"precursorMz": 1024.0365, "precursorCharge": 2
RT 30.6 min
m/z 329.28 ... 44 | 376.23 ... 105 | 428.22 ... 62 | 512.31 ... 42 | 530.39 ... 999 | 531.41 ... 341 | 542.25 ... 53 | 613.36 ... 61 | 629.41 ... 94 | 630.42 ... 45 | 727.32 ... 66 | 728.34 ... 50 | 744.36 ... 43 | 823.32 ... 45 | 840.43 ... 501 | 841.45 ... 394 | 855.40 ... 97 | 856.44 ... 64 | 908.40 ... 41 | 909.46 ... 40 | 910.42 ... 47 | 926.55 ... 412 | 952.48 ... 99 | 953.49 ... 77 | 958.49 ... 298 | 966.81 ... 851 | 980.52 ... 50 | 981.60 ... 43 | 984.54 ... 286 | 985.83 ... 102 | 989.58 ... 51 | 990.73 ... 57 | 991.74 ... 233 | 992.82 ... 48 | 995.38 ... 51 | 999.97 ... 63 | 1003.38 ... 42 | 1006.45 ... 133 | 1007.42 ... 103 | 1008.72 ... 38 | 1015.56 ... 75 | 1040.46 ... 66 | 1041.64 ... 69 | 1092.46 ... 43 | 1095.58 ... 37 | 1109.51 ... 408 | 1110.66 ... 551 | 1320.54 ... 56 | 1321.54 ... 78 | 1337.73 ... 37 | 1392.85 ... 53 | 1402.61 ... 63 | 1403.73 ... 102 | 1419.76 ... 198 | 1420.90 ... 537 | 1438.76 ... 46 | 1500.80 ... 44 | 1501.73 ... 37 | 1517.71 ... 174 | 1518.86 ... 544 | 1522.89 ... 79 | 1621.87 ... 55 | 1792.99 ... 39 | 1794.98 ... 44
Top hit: [TMT6plex]-VVNANQNAS[Phospho]PNVPGK[TMT6plex] [99%]
Chemical formula: C79[13C]8H146N23[15N]2O29P
Monoisotopic mass: 2046.0665 Da
Precursor error: -3.9 ppm
Bonds covered: 11 of 14
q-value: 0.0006
From protein: MAX gene-associated protein (MGA, Q8IWI9)
Position in protein: 599-613
Neutral mass: 2046.058 Da
Marked peaks:
| m/z | ion |
|---|---|
| 329.28 | b1 |
| 376.23 | y1 |
| 428.22 | b2 |
| 512.31 | y3-H2O |
| 530.39 | y3 |
| 531.41 | y3 M+1 |
| 542.25 | b3 |
| 613.36 | b4 |
| 629.41 | y4 |
| 630.42 | y4 M+1 |
| 727.32 | b5 |
| 823.32 | y6-NH3 |
| 840.43 | y6 |
| 855.40 | b6 |
| 856.44 | b6 M+1 |
| 952.48 | b7-NH3 |
| 953.49 | b7-NH3 M+1 |
| 980.52 | y8-H3PO4 |
| 989.58 | y7-H2O |
| 1040.46 | b8 |
| 1109.51 | b9-H3PO4 |
| 1419.76 | b12-H3PO4 |
| 1500.80 | b12-NH3 |
| 1501.73 | b12-NH3 M+1 |
| 1517.71 | b12 |

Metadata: In terms of species, the sample is from Homo sapiens. Nuclear/cytosolic fractionation; LysC/trypsin digestion, TMT labelling and pooling, Fe-NTA phosphopeptide enrichment, high-pH reversed-phase fractionation (6 fractions); nanoLC on Accucore150 C18, Orbitrap Fusion Lumos, SPS-MS3 TMT. Recorded for this sample: strain: HEK293T; material: cells; extract: phosphopeptide enrichment (Fe-NTA); fraction: 6. Peptides were produced with trypsin as the protease. Instrument and fragmentation method: Orbitrap Fusion Lumos, CID. Fragment masses are of low resolution, good to about 0.5 m/z.